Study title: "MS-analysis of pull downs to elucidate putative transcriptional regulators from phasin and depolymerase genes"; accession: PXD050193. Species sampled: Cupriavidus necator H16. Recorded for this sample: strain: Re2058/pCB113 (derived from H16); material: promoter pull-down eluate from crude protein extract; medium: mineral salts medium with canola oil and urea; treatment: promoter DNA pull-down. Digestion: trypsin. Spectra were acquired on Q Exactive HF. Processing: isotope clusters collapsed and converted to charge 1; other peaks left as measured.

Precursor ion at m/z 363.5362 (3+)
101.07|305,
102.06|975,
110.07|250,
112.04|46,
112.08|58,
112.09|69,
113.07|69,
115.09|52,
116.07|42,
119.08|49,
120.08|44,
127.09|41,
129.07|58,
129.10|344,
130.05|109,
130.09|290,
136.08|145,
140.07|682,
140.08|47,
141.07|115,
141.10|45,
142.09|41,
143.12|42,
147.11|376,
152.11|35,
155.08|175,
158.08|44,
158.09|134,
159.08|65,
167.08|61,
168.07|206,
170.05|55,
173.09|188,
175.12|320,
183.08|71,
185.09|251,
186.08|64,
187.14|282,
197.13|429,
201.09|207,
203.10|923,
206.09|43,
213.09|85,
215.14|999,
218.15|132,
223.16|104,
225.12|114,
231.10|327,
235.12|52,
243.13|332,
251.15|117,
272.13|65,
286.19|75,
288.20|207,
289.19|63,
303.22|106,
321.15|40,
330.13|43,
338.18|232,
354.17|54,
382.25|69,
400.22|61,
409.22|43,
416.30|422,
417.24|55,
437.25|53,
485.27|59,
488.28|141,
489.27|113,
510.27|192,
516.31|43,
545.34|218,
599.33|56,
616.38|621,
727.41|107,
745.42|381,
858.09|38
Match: TELEAELRK, 0.99
Mods: none | Mass error: -0.5 ppm | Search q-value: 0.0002
Peak annotations:
  102.06 imm. E
  112.09 imm. R-17
  129.10 y1-18
  130.09 y1-17
  147.11 y1
  203.10 a2
  213.09 b2-18
  231.10 b2
  286.19 y2-17
  303.22 y2
  330.13 internal-EAE
  416.30 y3
  485.27 y8-18^2
  545.34 y4
  616.38 y5
  727.41 y6-18
  745.42 y6